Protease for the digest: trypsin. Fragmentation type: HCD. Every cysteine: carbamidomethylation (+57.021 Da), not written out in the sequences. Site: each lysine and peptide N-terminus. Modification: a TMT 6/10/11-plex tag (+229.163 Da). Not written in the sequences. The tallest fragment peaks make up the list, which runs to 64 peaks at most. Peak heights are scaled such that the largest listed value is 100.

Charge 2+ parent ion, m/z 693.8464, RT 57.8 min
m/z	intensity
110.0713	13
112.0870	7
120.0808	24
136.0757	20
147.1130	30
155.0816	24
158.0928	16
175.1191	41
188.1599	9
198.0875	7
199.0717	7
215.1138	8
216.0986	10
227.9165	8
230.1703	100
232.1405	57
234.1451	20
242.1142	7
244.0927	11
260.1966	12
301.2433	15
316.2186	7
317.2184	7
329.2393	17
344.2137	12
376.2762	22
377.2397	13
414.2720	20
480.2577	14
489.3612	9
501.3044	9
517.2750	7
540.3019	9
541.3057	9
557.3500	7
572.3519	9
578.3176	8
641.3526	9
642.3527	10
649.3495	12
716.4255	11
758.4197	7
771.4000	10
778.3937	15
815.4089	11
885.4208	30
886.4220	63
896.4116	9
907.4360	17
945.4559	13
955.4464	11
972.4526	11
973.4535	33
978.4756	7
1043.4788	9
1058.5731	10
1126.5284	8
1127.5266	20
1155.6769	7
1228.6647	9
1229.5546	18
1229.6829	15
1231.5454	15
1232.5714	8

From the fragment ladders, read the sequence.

With m/z 693.8464 and charge 2+, the precursor has a neutral mass of 1385.678 Da.

The y ions, taken from the C-terminus, build up from water plus a proton (19.018):
y1 175.1191: +156.1013 = R
y? 480.2577: +305.1386 = a gap, left open
y? 896.4116: +416.1539 = a gap, left open
y? 1043.4788: +147.0672 = F
Final y -> MH+: 343.21 = N with the terminal +229.16

With a proton (1.007) as the starting point, the b ladder from the N-terminus reads:
b1 344.2137: +343.2064 = N with the terminal +229.16
b3 578.3176: +234.1039 = possibly A + Y, or F + S, or H + P (order not shown)
b4 649.3495: +71.0319 = A
b5 778.3937: +129.0442 = E
b6 907.4360: +129.0423 = E
b7 978.4756: +71.0396 = A
Delta (MH+ - H2O - last b): 390.20 = a gap, left open

Across the two ladders, b 578.3176 to the complement of y 896.4116: 87.04 = S
Across the two ladders, b 978.4756 to the complement of y 175.1191: 234.10 = possibly A + Y, or F + S, or H + P (order not shown)

Sequence with mass gaps: NFSAEEA[234.10 Da]R.

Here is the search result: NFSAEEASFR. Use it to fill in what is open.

234.10 Da is SF, whose residues add up to 234.100.
Total: 1385.678 Da calculated, 1385.678 Da from the precursor.

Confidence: high
Explained peaks: 112.0870 is imm. R-NH3 | 120.0808 is imm. F | 158.0928 is y1-NH3 | 175.1191 is y1 | 230.1703 is tag ion | 316.2186 is a1 | 344.2137 is b1 | 480.2577 is y4 | 578.3176 is b3 | 649.3495 is b4 | 778.3937 is b5 | 896.4116 is y8 | 907.4360 is b6 | 978.4756 is b7 | 1043.4788 is y9